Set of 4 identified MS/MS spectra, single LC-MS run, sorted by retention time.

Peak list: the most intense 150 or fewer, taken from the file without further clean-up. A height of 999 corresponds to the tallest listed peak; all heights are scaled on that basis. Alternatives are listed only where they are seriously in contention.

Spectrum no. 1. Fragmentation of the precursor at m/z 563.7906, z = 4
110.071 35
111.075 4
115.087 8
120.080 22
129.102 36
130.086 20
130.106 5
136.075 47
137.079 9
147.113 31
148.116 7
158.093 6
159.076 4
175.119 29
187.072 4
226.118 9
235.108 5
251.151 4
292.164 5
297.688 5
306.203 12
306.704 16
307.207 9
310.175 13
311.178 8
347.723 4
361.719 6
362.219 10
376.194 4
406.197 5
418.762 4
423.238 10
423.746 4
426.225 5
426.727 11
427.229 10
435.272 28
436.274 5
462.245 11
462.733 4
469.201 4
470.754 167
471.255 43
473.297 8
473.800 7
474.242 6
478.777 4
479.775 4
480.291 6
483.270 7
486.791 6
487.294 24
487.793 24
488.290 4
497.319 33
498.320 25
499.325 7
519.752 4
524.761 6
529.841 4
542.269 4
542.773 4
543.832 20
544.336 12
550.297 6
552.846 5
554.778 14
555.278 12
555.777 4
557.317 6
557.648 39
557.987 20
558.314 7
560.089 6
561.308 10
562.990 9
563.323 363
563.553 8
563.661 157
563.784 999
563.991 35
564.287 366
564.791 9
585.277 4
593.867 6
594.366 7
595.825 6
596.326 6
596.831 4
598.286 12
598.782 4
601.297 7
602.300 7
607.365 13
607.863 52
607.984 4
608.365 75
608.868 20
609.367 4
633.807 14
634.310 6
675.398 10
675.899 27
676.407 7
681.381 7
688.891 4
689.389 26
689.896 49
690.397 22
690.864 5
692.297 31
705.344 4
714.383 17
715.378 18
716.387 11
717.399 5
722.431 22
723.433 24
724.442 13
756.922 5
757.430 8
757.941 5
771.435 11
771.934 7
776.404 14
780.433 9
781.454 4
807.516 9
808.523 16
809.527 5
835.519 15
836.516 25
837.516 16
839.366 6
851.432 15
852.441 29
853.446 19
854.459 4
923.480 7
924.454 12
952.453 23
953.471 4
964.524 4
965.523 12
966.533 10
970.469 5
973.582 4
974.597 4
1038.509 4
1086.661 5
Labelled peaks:
175.119	y1
376.194	y4
561.308	y6
524.761	y11 2+
598.286	y12 2+
633.807	y13 2+
158.093	y1-NH3
110.071	imm(H)
120.080	imm(F)
136.075	imm(Y)
111.075	imm(H) iso1
137.079	imm(Y) iso1
634.310	y13 2+ iso1
Candidates:
1) YHKPTFVIAFDESGVGKGSGR [probable, 90%]
Mods: none
Protein match: Single-stranded-DNA-specific exonuclease RecJ (Amuc_0051, B2ULA8)
Order not fixed by the main ion series: Y1-I8, D11-V15, G16-K17, G18-G20
Probable second peptide in the scan: LRLNPQIHLQYYK [z=3] - y1 147.113, y2 310.175, b4 497.319, y4 601.297, y5 714.383, b6 722.431, b7 835.519, y7 964.524

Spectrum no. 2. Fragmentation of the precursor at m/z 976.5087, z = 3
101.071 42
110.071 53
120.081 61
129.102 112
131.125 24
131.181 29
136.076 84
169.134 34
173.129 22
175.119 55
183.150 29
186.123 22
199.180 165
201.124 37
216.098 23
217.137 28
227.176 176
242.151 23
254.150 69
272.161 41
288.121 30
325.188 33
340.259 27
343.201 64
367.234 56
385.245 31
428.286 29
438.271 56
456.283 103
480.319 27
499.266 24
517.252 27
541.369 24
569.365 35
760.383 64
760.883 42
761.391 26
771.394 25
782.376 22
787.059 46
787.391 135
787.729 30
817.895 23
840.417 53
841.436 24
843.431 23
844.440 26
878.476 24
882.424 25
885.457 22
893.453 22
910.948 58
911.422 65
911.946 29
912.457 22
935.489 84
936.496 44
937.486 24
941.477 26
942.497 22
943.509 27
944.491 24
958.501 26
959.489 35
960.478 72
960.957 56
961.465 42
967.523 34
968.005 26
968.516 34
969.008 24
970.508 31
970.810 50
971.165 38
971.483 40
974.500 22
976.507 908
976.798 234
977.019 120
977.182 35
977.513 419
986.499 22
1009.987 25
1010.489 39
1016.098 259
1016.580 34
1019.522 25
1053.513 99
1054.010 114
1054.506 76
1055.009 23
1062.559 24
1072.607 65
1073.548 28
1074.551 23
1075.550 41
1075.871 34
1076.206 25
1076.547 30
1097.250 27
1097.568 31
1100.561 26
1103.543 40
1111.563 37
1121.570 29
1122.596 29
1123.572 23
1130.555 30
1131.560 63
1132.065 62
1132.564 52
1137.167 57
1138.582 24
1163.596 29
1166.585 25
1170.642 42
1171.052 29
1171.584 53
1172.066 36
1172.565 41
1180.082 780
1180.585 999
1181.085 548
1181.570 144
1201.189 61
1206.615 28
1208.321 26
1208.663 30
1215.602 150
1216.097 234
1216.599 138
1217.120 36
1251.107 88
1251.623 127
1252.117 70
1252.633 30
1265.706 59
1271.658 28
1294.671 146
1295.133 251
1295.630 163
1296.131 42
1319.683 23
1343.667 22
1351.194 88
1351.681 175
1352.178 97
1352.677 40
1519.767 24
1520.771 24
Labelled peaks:
175.119	y1
517.252	y4
935.489	y7
1519.767	y13
760.383	y13 2+
817.895	y14 2+
882.424	y15 2+
960.478	y17 2+
1009.987	y18 2+
1053.513	y19 2+
1131.560	y21 2+
1180.082	y22 2+
1215.602	y23 2+
1251.107	y24 2+
1351.194	y26 2+
227.176	b2
340.259	b3
569.365	b6
1130.555	y9-NH3
1171.584	y22-NH3 2+
1206.615	y23-H2O 2+
480.319	b5-H2O
199.180	a2
541.369	a6
970.508	precursor-H2O 3+
976.507	precursor 3+
254.150	internal PGV
272.161	internal LSA
325.188	internal APGV
343.201	internal LSAA
385.245	internal LLSA
136.076	imm(Y)
760.883	y13 2+ iso1
761.391	y13 2+ iso2
936.496	y7 iso1
1010.489	y18 2+ iso1
1054.010	y19 2+ iso1
1054.506	y19 2+ iso2
1055.009	y19 2+ iso3
1132.065	y21 2+ iso1
1132.564	y21 2+ iso2
1180.585	y22 2+ iso1
1181.085	y22 2+ iso2
1216.097	y23 2+ iso1
1216.599	y23 2+ iso2
1520.771	y13 iso1
Candidates:
1) LLLSAAPGVSVVGEDLGCVPDYVRPNMR [probable, 90%]
Mods: none
Protein match: 4-alpha-glucanotransferase (Amuc_1621, B2ULZ7)
Order not fixed by the main ion series: G8-V9, V12-G13, L16-D21, Y22-R24, P25-M27

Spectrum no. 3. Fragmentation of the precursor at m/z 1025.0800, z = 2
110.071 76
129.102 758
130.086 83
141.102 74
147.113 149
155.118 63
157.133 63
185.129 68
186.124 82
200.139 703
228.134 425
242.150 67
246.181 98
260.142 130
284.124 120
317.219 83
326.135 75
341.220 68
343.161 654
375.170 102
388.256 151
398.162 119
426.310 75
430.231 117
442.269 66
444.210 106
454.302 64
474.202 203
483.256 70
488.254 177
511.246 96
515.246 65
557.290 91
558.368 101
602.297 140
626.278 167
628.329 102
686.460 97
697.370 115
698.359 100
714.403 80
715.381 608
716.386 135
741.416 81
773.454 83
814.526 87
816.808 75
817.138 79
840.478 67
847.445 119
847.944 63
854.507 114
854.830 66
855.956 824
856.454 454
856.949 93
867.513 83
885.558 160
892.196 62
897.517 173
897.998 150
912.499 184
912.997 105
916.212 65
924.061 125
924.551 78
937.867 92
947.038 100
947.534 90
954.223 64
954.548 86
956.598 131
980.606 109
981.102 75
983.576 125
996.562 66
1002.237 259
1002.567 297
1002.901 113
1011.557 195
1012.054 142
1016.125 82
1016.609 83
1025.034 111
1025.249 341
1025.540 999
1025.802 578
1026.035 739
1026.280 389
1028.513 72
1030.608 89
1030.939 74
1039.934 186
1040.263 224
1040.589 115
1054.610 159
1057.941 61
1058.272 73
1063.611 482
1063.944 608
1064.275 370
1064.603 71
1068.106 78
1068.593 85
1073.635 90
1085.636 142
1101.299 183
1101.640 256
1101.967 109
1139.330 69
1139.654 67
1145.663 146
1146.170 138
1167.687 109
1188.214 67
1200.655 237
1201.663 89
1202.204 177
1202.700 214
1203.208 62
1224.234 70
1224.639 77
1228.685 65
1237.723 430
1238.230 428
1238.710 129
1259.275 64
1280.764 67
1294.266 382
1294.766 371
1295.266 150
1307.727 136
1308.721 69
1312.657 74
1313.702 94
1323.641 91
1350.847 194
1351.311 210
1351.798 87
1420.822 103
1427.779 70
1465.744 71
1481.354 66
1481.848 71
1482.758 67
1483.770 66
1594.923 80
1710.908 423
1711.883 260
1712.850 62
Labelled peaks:
147.113	y1
430.231	y4
1028.513	y10
628.329	y12 2+
1312.657	y13
1482.758	y15
996.562	y20 2+
228.134	b3
341.220	b4
454.302	b5
129.102	y1-H2O
130.086	y1-NH3
186.124	y2-H2O
483.256	y5-H2O
1465.744	y15-NH3
200.139	a3
426.310	a5
1483.770	y15 iso1
Candidates:
1) GLGLLLGIGLNPEMVAAPEGK [probable, 90%]
Mods: none
Protein match: Acetylornithine and succinylornithine aminotransferase (Amuc_0872, B2UQH0)
Order not fixed by the main ion series: L2-G3, G7-I8, L10-N11, P12-A17, P18-G20

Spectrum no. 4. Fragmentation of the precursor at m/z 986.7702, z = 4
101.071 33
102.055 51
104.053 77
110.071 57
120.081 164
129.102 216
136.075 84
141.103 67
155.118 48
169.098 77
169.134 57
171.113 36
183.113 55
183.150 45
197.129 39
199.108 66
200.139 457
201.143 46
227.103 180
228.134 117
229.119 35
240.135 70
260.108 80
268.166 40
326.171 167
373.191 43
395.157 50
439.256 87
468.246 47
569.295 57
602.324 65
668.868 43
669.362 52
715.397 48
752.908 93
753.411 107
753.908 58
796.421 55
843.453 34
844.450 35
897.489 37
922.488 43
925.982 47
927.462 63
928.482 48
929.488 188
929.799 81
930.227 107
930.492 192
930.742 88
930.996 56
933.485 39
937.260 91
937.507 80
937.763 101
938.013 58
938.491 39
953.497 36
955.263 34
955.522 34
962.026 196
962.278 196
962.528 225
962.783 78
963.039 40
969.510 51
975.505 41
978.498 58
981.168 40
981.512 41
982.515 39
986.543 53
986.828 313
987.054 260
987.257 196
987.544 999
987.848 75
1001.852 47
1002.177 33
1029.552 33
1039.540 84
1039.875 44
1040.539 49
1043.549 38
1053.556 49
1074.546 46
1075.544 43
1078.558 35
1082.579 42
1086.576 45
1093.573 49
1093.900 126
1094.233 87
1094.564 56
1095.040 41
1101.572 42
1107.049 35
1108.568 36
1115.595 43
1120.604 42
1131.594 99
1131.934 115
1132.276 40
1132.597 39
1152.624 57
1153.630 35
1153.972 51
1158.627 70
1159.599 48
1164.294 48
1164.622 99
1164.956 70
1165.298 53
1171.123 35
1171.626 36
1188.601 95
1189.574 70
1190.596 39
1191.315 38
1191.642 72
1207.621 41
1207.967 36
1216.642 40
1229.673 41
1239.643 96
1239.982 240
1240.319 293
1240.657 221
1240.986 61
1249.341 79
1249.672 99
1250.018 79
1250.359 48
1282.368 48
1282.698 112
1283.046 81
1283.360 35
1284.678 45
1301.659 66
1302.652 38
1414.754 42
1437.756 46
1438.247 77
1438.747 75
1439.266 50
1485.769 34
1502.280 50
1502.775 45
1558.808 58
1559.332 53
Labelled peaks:
468.246	y4
569.295	y5
796.421	y7
927.462	y8
1074.546	y9
1301.659	y11
1414.754	y12
1485.769	y13
1107.049	y19 2+
1171.123	y20 2+
1437.756	y25 2+
1093.573	y28 3+
1164.294	y30 3+
1239.643	y32 3+
228.134	b2
930.492	b16 2+
1108.568	b19 2+
1159.599	b30 3+
129.102	y1-H2O
1053.556	b9-NH3
978.498	b17-H2O 2+
1043.549	b18-NH3 2+
200.139	a2
326.171	internal PEV
439.256	internal LPEV
602.324	internal PEVLY
101.071	imm(Q)
102.055	imm(E)
104.053	imm(M)
120.081	imm(F)
136.075	imm(Y)
201.143	a2 iso1
930.996	b16 2+ iso1
1075.544	y9 iso1
1093.900	y28 3+ iso1
1094.233	y28 3+ iso2
1094.564	y28 3+ iso3
1164.622	y30 3+ iso1
1164.956	y30 3+ iso2
1165.298	y30 3+ iso3
1171.626	y20 2+ iso1
1239.982	y32 3+ iso1
1240.319	y32 3+ iso2
1240.657	y32 3+ iso3
1302.652	y11 iso1
1438.247	y25 2+ iso1
1438.747	y25 2+ iso2
Candidates:
1) NLPEVLYLQGEAYLKQNELDKALINFMNITGTYK [probable, 90%]
Mods: none
Protein match: Tetratricopeptide TPR_2 repeat protein (Amuc_0544, B2UP12)
Order not fixed by the main ion series: N1-L2, P3-E4, V5-L6, Y7-Q9, G10-L14, N17-L19, D20-K21, I24-N25, N28-I29, G31-K34

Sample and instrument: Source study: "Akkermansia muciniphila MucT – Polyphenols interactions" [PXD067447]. organism=Akkermansia muciniphila ATCC BAA-835. Sample conditions: strain: MucT (ATCC BAA-835); material: cells; medium: basal medium; treatment: vehicle control; time: 21 h. Proteins were proteolysed with trypsin. Measured on Orbitrap Exploris 480 (HCD).